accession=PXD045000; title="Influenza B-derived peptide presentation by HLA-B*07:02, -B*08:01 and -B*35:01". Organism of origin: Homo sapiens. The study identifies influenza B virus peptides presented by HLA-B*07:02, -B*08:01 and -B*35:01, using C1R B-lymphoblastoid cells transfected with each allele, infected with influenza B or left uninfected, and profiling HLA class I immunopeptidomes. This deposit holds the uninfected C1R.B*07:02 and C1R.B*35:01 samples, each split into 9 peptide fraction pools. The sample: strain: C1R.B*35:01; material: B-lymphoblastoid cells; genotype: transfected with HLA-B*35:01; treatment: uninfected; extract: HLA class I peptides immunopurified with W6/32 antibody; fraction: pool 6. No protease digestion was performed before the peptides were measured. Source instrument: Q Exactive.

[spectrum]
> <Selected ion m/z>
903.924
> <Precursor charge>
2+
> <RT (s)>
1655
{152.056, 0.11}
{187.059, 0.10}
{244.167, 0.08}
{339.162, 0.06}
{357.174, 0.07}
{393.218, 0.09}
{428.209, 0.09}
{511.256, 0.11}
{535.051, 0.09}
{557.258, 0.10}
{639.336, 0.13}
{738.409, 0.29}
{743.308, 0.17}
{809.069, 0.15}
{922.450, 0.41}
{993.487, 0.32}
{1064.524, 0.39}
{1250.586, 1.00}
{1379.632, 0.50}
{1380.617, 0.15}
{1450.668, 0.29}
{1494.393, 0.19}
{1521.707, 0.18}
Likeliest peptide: SPTAAEGEAASAASSTSSPK
ID confidence: probable
Runners-up: -
Calculated mass: 1805.8279 Da; Backbone bonds with an ion: 8 of 19; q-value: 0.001; Order not shown by the fragments: S1-T3, G7-E8, S11-S18, P19-K20
Labelled peaks: 244.167 y(2) | 357.174 b(4) | 557.258 b(6) | 922.450 y(10) | 993.487 y(11) | 1064.524 y(12) | 1250.586 y(14) | 1379.632 y(15) | 1450.668 y(16) | 1521.707 y(17)